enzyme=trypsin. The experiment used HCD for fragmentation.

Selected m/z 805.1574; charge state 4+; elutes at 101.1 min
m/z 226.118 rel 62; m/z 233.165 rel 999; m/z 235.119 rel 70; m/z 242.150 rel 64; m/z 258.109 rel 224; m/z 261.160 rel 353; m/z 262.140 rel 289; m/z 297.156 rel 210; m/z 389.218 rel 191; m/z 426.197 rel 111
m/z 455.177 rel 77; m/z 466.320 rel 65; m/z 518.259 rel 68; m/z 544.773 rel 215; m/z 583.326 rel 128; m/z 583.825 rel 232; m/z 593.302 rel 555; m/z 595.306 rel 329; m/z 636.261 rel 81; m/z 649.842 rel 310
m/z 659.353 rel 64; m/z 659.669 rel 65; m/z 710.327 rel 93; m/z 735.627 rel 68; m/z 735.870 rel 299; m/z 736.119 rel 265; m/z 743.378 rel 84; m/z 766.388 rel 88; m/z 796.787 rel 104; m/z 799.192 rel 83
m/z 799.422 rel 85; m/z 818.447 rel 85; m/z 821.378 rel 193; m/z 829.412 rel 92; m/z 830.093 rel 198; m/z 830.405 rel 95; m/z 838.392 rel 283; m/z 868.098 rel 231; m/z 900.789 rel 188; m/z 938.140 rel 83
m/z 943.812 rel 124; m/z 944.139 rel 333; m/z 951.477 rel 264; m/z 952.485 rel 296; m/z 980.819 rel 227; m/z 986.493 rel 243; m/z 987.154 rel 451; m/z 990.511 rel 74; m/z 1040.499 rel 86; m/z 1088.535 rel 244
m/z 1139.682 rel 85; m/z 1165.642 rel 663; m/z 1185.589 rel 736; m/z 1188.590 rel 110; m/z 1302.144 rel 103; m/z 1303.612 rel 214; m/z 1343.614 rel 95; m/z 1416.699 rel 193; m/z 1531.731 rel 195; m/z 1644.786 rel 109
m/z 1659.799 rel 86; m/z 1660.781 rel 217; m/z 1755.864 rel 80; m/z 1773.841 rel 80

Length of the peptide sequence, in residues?
26 amino acid residues.

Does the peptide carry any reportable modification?
The answer is no.

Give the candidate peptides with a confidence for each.
FLQEVDFFQRYFIADLPHLQDSFVDK
Reliability: 99%

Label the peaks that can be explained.
* 233.165 = a2
* 235.119 = int. PH
* 242.150 = int. LQ
* 258.109 = int. QE
* 261.160 = b2
* 262.140 = y2
* 389.218 = b3
* 518.259 = b4
* 544.773 = y9^2
* 593.302 = y10^2
* 595.306 = y5
* 649.842 = y11^2
* 710.327 = y6
* 799.422 = y14^2
* 821.378 = y7-NH3
* 829.412 = y20^3
* 838.392 = y7
* 900.789 = y22^3
* 943.812 = y23^3
* 944.139 = y23^3 13C
* 951.477 = y8
* 952.485 = y8 13C
* 986.493 = y24^3
* 1088.535 = y9
* 1185.589 = y10

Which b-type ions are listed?
b2, b3 and b4.

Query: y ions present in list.
y2, y5, y6, y7, y8, y9, y10, y11, y14, y20, y22, y23 and y24.

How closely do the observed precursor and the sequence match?
Error in ppm: +2.6 (calculated m/z 805.1553).